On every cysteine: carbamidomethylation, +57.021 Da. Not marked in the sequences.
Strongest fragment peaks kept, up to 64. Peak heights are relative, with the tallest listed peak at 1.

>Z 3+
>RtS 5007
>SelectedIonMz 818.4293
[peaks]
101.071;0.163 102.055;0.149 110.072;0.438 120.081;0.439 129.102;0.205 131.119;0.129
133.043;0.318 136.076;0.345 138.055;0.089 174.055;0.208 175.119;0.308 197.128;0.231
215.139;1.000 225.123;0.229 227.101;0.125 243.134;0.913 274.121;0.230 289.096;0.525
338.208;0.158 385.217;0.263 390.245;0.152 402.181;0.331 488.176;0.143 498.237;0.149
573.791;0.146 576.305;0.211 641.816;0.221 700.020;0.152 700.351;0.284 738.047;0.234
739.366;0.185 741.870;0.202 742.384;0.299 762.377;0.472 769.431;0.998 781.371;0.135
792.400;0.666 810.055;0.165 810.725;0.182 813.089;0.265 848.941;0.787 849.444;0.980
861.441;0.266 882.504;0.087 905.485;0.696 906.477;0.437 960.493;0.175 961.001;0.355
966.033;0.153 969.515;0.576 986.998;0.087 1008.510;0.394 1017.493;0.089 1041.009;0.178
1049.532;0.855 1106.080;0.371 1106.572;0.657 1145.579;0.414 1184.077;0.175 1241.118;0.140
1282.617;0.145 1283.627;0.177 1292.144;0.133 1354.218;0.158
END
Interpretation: ELLCQLLTSLHHFVGEGESKR (99%)
Modified residues: only the fixed ones | Calculated mass: 2452.2533 Da | Explained intensity: 69% | Bonds covered: 15 of 20 | Source protein: Midasin (MDN1, Q9NU22) | Location: 3192-3212 | Precursor neutral mass: 2452.266 Da
Marked peaks:
175.119 y1
390.245 y3
576.305 y5
762.377 y7
861.441 y8
1008.510 y9
1145.579 y10
1282.617 y11
641.816 y11(2+)
741.870 y13(2+)
792.400 y14(2+)
848.941 y15(2+)
905.485 y16(2+)
969.515 y17(2+)
1049.532 y18(2+)
700.020 y18(3+)
1106.080 y19(2+)
243.134 b2
960.493 y17-H2O(2+)
961.001 y17-NH3(2+)
1041.009 y18-NH3(2+)
225.123 b2-H2O
338.208 b3-H2O
498.237 b4-H2O
102.055 a1
215.139 a2
274.121 internal-LC
289.096 internal-CQ
402.181 internal-LCQ
101.071 imm. Q
110.072 imm. H
120.081 imm. F
133.043 imm. C(cam)
700.351 y18(3+) isotope
849.444 y15(2+) isotope
1283.627 y11 isotope

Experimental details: The sample under study is from Homo sapiens. The protease here was trypsin. The spectra were recorded with HCD fragmentation.